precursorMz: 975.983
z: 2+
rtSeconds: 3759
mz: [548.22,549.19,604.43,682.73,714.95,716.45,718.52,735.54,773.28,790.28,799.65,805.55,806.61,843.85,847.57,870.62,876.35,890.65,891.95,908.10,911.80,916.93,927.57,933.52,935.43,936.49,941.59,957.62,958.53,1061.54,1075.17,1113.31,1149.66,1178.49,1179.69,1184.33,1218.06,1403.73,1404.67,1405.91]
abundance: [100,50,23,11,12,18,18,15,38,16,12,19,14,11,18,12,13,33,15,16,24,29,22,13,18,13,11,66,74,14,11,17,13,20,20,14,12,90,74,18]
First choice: LGHPEALSAGTGSPQPPSFT, highly likely, 90%
Modified residues: none | Molecular formula: C86H131N23O29 | Calculated monoisotopic mass: 1949.9483 Da | Explained intensity: 37% | Bonds covered: 6 of 19 | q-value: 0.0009 | Organism: Homo sapiens | Observed mass: 1949.951 Da | Order not shown by the fragments: L1-L7, T11-S13, P14-Q15, P16-T20
Ions assigned: 548.22 (y5+), 718.52 (b7+), 773.28 (y7+), 805.55 (b8+), 876.35 (b9+), 933.52 (b10+), 1178.49 (b13+), 1403.73 (b15+), 1404.67 (b15+ isotope)

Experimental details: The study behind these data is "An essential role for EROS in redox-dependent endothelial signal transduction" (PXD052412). Organism of origin: Homo sapiens. Experimental condition: strain: HUVEC; material: cells. Protease: trypsin. Spectra from LTQ Orbitrap Elite, fragmentation method CID. Expect fragment mass errors of up to 0.5 m/z.